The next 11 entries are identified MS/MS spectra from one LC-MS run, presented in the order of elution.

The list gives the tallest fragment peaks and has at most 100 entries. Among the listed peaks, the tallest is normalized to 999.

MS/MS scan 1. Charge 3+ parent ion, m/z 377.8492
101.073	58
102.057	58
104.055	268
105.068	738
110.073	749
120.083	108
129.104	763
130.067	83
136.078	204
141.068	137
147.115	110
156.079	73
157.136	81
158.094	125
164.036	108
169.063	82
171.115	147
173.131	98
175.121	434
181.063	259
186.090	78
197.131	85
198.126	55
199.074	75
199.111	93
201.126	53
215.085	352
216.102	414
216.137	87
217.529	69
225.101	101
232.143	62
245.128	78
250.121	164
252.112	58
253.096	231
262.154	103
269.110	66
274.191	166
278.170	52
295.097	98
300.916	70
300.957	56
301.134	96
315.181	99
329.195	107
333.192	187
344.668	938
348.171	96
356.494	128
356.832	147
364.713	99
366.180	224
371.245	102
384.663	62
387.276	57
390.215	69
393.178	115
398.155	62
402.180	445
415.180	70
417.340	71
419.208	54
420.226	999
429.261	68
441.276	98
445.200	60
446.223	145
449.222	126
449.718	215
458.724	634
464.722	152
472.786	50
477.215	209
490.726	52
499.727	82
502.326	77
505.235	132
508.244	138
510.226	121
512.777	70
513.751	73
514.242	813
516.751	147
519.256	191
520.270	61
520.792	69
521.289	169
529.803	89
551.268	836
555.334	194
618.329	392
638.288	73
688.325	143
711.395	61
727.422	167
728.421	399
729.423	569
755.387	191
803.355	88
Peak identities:
175.121	y1 +R
262.154	y2 +S
333.192	y3 +A
420.226	y4 +S
551.268	y5 +M
688.325	y6 +H
344.668	y6^2
803.355	y7 +D
402.180	y7^2
458.724	y8^2 +L
216.102	b2 +SQ
158.094	y1-NH3
245.128	y2-NH3
315.181	y3-H2O
393.178	y7-H2O^2
449.718	y8-H2O^2
513.751	y9-H2O^2
514.242	y9-NH3^2
199.074	b2-NH3
225.101	internal DH-CO
253.096	internal DH
269.110	internal HM
366.180	internal LDH
101.073	Imm-Q
104.055	Imm-M
110.073	Imm-H
ID: SQLDHMSASR
Chance of being right: 99%
Modifications: none | Calculated monoisotopic mass: 1130.5139 Da
Probably mixed in: VNYHVENTR/3 at m/z 377.86, with y3 390.215, y4 519.256, y5 618.329, y6 755.387

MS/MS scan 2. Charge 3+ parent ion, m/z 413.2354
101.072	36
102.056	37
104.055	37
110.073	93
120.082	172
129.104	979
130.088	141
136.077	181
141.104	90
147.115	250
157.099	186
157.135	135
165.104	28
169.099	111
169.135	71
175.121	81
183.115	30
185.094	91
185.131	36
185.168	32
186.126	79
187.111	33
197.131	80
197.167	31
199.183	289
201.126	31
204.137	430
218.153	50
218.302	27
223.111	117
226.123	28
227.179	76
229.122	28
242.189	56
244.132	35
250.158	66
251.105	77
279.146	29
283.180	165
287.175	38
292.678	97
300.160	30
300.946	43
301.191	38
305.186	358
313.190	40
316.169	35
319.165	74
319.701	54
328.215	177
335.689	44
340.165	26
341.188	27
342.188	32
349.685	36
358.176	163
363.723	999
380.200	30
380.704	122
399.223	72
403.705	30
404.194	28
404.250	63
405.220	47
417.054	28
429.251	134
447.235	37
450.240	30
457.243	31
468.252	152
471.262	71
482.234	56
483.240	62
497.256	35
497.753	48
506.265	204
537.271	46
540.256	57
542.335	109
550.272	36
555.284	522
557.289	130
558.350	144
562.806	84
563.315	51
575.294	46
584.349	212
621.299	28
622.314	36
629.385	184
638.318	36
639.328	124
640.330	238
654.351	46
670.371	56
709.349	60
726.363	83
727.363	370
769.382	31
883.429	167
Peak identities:
147.115	y1 +K
204.137	y2 +G
305.186	y3 +T
468.252	y4 +Y
555.284	y5 +S
654.351	y6 +V
769.382	y7 +D
883.429	y8 +N
506.265	y9^2 +K
562.806	y10^2 +I
227.179	b2 +II
584.349	b5 +KND
292.678	b5^2
129.104	y1-H2O
130.088	y1-NH3
186.126	y2-H2O
187.111	y2-NH3
287.175	y3-H2O
450.240	y4-H2O
537.271	y5-H2O
319.165	y6-NH3^2
497.256	y9-H2O^2
497.753	y9-NH3^2
169.135	b3-H2O^2
199.183	a2
358.176	internal KND
457.243	internal KNDV
471.262	internal IKND
136.077	Imm-Y
ID: IIKNDVSYTGK
Chance of being right: 99%
Modifications: none | Calculated monoisotopic mass: 1236.6714 Da | Species: Leuconostoc gelidum

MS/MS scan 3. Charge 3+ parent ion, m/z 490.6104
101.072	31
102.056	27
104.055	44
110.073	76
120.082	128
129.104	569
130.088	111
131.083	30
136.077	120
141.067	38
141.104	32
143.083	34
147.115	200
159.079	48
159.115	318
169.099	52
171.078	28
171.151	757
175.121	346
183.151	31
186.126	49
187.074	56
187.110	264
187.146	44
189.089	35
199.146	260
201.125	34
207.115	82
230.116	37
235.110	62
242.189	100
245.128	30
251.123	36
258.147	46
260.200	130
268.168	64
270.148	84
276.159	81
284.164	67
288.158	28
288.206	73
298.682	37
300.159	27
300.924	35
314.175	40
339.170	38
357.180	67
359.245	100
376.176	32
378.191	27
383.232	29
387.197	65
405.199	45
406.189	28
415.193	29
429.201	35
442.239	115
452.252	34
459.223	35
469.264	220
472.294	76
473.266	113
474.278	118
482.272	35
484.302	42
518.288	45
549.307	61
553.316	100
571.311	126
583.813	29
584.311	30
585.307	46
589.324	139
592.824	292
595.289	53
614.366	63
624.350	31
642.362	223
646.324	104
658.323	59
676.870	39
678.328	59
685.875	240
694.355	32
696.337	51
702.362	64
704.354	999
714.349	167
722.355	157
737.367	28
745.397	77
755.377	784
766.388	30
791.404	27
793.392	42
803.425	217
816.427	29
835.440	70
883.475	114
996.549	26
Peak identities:
175.121	y1 +R
658.323	y6
755.377	y7 +P
378.191	y7^2
883.475	y8 +K
442.239	y8^2
996.549	y9 +I
549.307	y10^2 +T
592.824	y11^2 +S
642.362	y12^2 +V
685.875	y13^2 +S
187.110	b2 +VS
737.367	y7-H2O
583.813	y11-H2O^2
584.311	y11-NH3^2
676.870	y13-H2O^2
169.099	b2-H2O
268.168	b3-H2O
159.115	a2
270.148	internal VST-H2O
288.158	internal VST
ID: VSVSTIKPSPSPDR
Chance of being right: 99%
Modifications: none | Calculated monoisotopic mass: 1468.7886 Da

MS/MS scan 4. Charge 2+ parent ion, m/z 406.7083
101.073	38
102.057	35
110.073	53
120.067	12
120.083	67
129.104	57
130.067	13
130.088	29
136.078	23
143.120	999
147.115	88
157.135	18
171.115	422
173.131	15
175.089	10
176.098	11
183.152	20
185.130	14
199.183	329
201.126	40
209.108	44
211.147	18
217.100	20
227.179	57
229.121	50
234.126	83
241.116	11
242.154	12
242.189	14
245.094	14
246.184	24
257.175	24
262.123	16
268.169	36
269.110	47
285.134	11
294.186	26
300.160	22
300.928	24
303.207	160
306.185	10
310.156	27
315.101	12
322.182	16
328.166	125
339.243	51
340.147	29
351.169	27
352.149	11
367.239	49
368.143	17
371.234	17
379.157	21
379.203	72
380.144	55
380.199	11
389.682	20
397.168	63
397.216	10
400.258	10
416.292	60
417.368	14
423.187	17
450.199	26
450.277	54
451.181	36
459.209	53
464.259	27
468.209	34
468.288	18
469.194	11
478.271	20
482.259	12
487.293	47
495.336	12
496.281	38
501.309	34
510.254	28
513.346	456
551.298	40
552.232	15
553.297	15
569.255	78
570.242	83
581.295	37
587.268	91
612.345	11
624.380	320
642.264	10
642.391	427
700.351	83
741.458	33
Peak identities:
147.115	y1 +K
351.169	y3 +GM[Oxidation]
464.259	y4 +L
262.123	b2 +NF
130.088	y1-NH3
400.258	y4-CH4SO
245.094	b2-NH3
234.126	a2
120.083	Imm-F
ID: NFSLGM[Oxidation]K
Chance of being right: 90%
Modifications: oxidation on M6 | Calculated monoisotopic mass: 811.3898 Da

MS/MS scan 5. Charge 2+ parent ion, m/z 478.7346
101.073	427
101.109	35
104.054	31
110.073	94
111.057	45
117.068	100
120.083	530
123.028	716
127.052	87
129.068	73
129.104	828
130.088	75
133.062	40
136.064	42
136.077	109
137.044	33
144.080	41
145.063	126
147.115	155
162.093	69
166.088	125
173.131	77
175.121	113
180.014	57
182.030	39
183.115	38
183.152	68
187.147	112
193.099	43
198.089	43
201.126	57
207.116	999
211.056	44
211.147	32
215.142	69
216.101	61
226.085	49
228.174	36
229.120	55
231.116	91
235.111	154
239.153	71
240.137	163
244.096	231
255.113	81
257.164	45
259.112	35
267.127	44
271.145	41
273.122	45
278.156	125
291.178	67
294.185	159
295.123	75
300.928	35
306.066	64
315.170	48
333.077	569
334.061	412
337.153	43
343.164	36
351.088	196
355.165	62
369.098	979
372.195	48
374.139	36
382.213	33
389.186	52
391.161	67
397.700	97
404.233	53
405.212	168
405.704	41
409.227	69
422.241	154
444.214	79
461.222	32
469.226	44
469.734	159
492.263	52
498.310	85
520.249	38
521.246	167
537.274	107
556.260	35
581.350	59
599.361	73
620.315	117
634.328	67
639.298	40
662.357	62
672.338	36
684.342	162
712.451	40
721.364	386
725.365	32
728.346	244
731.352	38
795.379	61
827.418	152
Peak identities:
166.088	y1 +F
294.185	y2 +K
422.241	y3 +Q
537.274	y4 +D
684.342	y5 +F
145.063	b2 +GS
273.122	b3 +Q
404.233	y3-H2O
520.249	y4-NH3
795.379	y6-NH3
397.700	y6-H2O^2
127.052	b2-H2O
255.113	b3-H2O
117.068	a2
101.073	Imm-Q
101.109	Imm-K
120.083	Imm-F
ID: GSQFDQKF
Chance of being right: 99%
Modifications: none | Calculated monoisotopic mass: 955.4399 Da
Probably mixed in: KVGFDSFR/2 at m/z 478.26, with y1 175.121, b2 228.174, y3 409.227, b6 634.328, y6 728.346, y7 827.418

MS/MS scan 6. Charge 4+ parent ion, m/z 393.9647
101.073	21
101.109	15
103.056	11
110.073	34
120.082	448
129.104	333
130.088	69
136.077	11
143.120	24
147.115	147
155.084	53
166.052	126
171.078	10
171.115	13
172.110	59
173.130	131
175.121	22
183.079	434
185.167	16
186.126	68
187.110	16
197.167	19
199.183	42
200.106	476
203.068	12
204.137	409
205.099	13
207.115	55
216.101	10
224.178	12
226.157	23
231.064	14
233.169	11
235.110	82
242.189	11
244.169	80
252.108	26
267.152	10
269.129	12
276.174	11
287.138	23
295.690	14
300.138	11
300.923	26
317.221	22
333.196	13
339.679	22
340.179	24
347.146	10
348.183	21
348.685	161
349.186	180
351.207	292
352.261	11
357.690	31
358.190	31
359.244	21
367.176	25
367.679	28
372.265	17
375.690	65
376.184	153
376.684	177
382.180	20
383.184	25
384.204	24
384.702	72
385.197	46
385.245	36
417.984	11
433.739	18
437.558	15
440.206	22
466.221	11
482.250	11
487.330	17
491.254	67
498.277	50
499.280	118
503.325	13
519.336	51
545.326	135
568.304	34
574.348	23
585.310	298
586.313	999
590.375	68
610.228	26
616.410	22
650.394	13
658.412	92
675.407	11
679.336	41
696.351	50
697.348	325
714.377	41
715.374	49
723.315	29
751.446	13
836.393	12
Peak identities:
147.115	y1 +K
244.169	y2 +P
372.265	y3 +K
519.336	y4 +F
590.375	y5 +A
295.690	y5^2
836.393	b8
129.104	y1-H2O
130.088	y1-NH3
226.157	y2-H2O
199.183	a2
101.109	Imm-K
110.073	Imm-H
120.082	Imm-F
ID: LINHADDGFAFKPK
Chance of being right: 90%
Modifications: none | Calculated monoisotopic mass: 1571.8096 Da | Species: Leuconostoc gasicomitatum
Probably mixed in: AQSFFGK/2 at m/z 392.71, with b2 200.106, y2 204.137, b3 287.138, y3 351.207, y4 498.277, y5 585.310

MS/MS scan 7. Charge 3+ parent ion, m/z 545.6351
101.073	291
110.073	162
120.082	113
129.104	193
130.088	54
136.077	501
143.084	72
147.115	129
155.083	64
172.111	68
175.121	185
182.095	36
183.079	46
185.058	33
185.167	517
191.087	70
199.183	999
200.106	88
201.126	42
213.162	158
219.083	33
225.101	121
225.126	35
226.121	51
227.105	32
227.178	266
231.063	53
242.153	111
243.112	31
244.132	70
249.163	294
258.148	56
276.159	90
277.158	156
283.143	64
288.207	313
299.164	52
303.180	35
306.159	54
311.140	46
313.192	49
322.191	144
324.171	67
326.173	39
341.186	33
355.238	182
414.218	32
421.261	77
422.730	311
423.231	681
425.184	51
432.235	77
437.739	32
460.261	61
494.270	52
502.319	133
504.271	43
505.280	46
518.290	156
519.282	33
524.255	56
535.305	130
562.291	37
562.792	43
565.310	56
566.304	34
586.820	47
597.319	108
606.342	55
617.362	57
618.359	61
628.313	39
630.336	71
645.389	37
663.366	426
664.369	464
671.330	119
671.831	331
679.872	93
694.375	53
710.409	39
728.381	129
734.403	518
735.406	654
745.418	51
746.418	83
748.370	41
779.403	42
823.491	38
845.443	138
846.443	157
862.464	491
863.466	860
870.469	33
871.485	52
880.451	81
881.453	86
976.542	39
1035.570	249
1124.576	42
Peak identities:
175.121	y1 +R
288.207	y2 +L
460.261	y4 +GD
597.319	y5 +H
299.164	y5^2
710.409	y6 +L
823.491	y7 +I
1035.570	y9 +PD
518.290	y9^2
586.820	y10^2 +H
630.336	y11^2 +S
679.872	y12^2 +V
277.158	b2 +YL
249.163	a2
110.073	Imm-H
136.077	Imm-Y
ID: YLVSHPDILHGDLR
Chance of being right: 99%
Modifications: none | Calculated monoisotopic mass: 1633.8576 Da
Probably mixed in: LIQAGANVFR/2 at m/z 544.82, with b2 227.178, y2 322.191, b3 355.238, y3 421.261, y4 535.305, y5 606.342, y6 663.366, y7 734.403, y8 862.464

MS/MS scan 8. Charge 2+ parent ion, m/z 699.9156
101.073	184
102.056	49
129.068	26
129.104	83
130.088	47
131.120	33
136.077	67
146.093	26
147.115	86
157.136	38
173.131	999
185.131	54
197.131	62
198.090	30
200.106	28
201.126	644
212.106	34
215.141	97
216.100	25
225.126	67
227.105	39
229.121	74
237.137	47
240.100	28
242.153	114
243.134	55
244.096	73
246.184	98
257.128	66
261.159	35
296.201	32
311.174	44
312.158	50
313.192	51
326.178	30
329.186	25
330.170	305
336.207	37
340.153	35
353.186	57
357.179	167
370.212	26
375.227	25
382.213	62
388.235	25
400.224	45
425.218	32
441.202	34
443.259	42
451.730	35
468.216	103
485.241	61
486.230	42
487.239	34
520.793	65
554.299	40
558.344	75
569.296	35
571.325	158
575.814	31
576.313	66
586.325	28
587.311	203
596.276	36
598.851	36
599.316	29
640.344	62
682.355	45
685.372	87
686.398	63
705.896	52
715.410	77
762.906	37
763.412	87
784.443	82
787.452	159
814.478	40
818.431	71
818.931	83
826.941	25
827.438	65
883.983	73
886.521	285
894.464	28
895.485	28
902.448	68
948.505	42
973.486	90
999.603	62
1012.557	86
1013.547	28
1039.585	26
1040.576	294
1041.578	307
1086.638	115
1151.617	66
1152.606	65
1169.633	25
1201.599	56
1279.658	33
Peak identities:
388.235	y3 +NVR
558.344	y5 +GL
686.398	y6 +Q
787.452	y7 +T
886.521	y8 +V
999.603	y9 +I
1086.638	y10 +S
185.131	b2 +IA
313.192	b3 +Q
400.224	b4 +S
598.851	y11-H2O^2
382.213	b4-H2O
157.136	a2
101.073	Imm-Q
ID: IAQSIVTQGLNVR
Chance of being right: 90%
Modifications: none | Calculated monoisotopic mass: 1397.7991 Da | Species: Leuconostoc gelidum
Probably mixed in: SLELQDLQQPEVKPNEVK/3 at m/z 698.72, with y1 147.115, b2 201.126, y2 246.184, b3 330.170, y3 375.227, y5 586.325, y9 1039.585, b10 1152.606

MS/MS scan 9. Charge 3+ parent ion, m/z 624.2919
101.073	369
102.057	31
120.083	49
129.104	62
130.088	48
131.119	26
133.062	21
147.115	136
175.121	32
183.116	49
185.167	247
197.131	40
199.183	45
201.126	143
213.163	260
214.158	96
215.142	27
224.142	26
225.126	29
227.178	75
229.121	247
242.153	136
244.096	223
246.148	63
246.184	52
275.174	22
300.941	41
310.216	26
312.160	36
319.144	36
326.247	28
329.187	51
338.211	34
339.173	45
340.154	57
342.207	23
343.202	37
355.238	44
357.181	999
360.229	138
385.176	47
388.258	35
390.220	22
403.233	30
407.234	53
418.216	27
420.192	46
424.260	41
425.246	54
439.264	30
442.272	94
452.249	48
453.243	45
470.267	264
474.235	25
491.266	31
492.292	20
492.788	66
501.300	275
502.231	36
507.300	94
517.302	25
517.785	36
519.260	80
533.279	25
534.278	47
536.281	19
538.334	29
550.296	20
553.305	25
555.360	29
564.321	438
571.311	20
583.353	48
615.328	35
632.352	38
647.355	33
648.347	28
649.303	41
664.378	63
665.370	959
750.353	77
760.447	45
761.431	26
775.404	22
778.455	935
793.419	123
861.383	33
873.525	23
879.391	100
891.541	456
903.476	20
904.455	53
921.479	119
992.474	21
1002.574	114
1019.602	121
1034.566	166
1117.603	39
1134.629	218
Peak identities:
175.121	y1 +R
403.233	y3 +LD
534.278	y4 +M
649.303	y5 +D
750.353	y6 +T
879.391	y7 +E
992.474	b8
861.383	y7-H2O
102.057	Imm-E
120.083	Imm-F
ID: TDKEFEEIETDMLDR
Chance of being right: 90%
Modifications: none | Calculated monoisotopic mass: 1869.8302 Da
Probably mixed in: VLLQEFELQK/2 at m/z 623.86, with y1 147.115, b2 213.163, y2 275.174, b3 326.247, y3 388.258, y4 517.302, b5 583.353, y5 664.378, y6 793.419, y7 921.479, y8 1034.566

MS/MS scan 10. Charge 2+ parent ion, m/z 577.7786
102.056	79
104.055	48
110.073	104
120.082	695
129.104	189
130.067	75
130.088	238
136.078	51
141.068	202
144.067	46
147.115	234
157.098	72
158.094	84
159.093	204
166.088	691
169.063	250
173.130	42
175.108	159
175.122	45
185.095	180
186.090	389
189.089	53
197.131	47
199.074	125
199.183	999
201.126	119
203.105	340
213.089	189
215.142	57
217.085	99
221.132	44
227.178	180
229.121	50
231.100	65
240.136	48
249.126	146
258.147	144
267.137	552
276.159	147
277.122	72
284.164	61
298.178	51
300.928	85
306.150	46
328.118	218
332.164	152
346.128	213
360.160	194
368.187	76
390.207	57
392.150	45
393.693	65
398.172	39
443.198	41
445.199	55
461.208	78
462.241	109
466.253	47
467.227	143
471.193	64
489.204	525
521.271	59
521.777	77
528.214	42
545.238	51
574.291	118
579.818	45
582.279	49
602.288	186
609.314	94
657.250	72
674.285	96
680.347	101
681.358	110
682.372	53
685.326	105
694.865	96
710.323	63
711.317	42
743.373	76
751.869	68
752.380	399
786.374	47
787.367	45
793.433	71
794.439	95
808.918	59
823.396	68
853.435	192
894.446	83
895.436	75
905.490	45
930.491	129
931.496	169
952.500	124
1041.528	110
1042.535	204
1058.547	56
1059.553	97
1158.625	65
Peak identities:
166.088	y1 +F
267.137	y2 +T
368.187	y3 +T
186.090	b2 +AN
398.172	b4 +PD
545.238	b5 +F
674.285	b6 +E
787.367	b7 +I
249.126	y2-H2O
169.063	b2-NH3
528.214	b5-NH3
158.094	a2
360.160	internal PDF
390.207	internal FEI
392.150	internal DFE
489.204	internal PDFE
602.288	internal PDFEI
102.056	Imm-E
120.082	Imm-F
ID: ANPDFEITTF
Chance of being right: 99%
Modifications: none | Calculated monoisotopic mass: 1153.5292 Da
Probably mixed in: LIDTEVQHLAFWEK/3 at m/z 576.98, with y1 147.115, b2 227.178, y2 276.159, y3 462.241, y4 609.314, y5 680.347, y6 793.433, y7 930.491

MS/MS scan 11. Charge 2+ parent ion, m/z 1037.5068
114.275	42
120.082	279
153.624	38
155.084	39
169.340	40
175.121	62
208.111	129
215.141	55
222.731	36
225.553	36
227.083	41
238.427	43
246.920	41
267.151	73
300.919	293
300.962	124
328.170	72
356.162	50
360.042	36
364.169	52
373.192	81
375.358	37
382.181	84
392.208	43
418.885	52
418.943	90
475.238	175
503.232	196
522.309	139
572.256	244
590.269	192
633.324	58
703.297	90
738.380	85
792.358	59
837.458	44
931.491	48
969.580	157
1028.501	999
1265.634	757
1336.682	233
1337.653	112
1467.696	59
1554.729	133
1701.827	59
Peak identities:
175.121	y1 +R
522.309	y4 +TVF
738.380	y6 +TD
837.458	y7 +V
1265.634	y11
633.324	y11^2
1336.682	y12 +A
1467.696	y13 +M
1554.729	y14 +S
1701.827	y15 +F
373.192	b3 +QPF
208.111	b2-H2O
356.162	b3-NH3
503.232	b4-NH3
590.269	b5-NH3
792.358	b7-NH3
1028.501	p-H2O^2
364.169	internal FFS-H2O
382.181	internal FFS
120.082	Imm-F
ID: QPFFSMAPMEAVTDTVFR
Chance of being right: 99%
Modifications: none | Calculated monoisotopic mass: 2072.9700 Da

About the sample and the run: Experimental condition: material: bacterial cells; medium: meat simulation medium; time: exponential growth phase. The protease used was trypsin. Measured on Q Exactive HF-X (HCD).